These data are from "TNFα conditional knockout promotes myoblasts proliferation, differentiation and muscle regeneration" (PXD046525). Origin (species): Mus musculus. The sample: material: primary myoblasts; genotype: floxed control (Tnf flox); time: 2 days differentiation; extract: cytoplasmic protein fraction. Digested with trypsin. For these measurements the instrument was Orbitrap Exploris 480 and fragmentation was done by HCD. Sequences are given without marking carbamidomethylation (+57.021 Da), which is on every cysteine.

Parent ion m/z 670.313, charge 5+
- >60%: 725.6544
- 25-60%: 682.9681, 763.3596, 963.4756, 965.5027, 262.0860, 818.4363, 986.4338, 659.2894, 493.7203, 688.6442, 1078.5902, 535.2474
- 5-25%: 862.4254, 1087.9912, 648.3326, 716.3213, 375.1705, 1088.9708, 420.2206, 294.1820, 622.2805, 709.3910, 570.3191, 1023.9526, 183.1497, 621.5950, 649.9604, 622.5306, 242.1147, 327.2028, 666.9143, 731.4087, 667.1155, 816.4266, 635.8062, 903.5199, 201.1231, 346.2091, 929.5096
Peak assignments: 420.2206 y4, 535.2474 y5 +D, 648.3326 y6 +L, 763.3596 y7 +D, 862.4254 y8 +V, 963.4756 y9 +T, 621.5950 b15^3, 659.2894 b16^3 +L, 1023.9526 b17^2 +A, 682.9681 b17^3, 725.6544 b18^3 +Q, 666.9143 precursor-NH3^5, 201.1231 TV internal, 667.1155 precursor-NH3^5 iso1
Sequence: RGDEHHYQCQVEHEGLAQPLTVDLDSSAR
Probability correct: 90%
Formula: C139H215N45O50S | Matched intensity: 45% | Bond coverage: 10 of 28 | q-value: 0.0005 | Protein match: IgG receptor FcRn large subunit p51 (Fcgrt, Q61559) | Location: 267-295 | Organism: Mus musculus | Observed mass: 3346.529 Da